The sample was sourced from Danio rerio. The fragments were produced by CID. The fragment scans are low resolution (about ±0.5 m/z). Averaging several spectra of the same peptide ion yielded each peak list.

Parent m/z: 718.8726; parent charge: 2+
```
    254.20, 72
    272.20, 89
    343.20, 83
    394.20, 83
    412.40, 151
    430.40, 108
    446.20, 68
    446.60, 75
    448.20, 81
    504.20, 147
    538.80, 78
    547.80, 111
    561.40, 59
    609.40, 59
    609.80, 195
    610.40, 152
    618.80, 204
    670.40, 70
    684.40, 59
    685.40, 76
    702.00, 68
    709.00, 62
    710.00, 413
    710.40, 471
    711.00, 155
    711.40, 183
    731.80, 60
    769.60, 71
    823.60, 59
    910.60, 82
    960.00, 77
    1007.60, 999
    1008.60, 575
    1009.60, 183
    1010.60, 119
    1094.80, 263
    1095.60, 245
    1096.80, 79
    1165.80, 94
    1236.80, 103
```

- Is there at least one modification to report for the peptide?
  No, none to report.

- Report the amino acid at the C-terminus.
  R = arginine.

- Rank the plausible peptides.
    SLAASPSVYDSLAR | 99%

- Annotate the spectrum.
  446.60 = y4, 561.40 = y5 +D, 823.60 = y7 +VY, 910.60 = y8 +S, 1007.60 = y9 +P, 1094.80 = y10 +S, 547.80 = y10 2+, 1165.80 = y11 +A, 1236.80 = y12 +A, 272.20 = b3 +SLA, 343.20 = b4 +A, 430.40 = b5 +S, 254.20 = b3-H2O, 685.40 = a8, 412.40 = b5-H2O or y7 2+, 710.00 = precursor-H2O 2+, 1008.60 = y9 13C